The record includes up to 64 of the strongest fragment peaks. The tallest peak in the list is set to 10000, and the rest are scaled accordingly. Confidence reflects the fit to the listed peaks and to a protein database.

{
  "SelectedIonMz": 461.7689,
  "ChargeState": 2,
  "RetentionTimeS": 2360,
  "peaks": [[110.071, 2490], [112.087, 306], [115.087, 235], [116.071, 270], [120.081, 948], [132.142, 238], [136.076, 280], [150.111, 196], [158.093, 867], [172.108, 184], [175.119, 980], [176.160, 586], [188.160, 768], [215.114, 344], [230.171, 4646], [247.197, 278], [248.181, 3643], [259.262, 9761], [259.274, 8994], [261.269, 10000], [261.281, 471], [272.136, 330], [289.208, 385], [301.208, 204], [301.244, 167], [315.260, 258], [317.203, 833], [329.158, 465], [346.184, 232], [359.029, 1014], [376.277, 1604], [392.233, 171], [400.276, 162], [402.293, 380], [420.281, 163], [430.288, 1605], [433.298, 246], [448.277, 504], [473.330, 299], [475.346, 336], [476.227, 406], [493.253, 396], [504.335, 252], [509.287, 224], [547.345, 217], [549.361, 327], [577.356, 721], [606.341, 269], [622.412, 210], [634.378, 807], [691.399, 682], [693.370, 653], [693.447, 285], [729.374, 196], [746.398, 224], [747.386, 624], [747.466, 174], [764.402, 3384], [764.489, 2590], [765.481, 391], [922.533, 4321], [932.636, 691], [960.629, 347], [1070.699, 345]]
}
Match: [TMT6plex]-SLFGGGR [0.90]
Modified residues: a TMT 6/10/11-plex tag on the N-terminus | Formula: C38[13C]4H68N11[15N]O11 | Precursor error: -0.3 ppm | Backbone bonds with an ion: 6 of 6 | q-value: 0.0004 | Precursor neutral mass: 921.523 Da
Fragment ions:
230.171,whole tag
922.533,prec
430.288,b2
175.119,y1
120.081,Imm-F
158.093,y1-NH3
317.203,b1
634.378,b4
577.356,b3
691.399,b5
329.158,y4-NH3
476.227,y5-NH3
493.253,y5
289.208,a1
402.293,a2
215.114,y2-NH3
272.136,y3-NH3
549.361,a3
112.087,Imm-R-NH3
606.341,y6
346.184,y4

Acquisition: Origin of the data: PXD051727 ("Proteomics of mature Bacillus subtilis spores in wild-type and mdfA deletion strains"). The sample analysed here came from Bacillus subtilis PY79. The sample: strain: PY79; material: mature spores; extract: high pH reversed-phase peptide fraction; fraction: 7. Cleavage enzyme: trypsin. Note that the instrument was Orbitrap Fusion.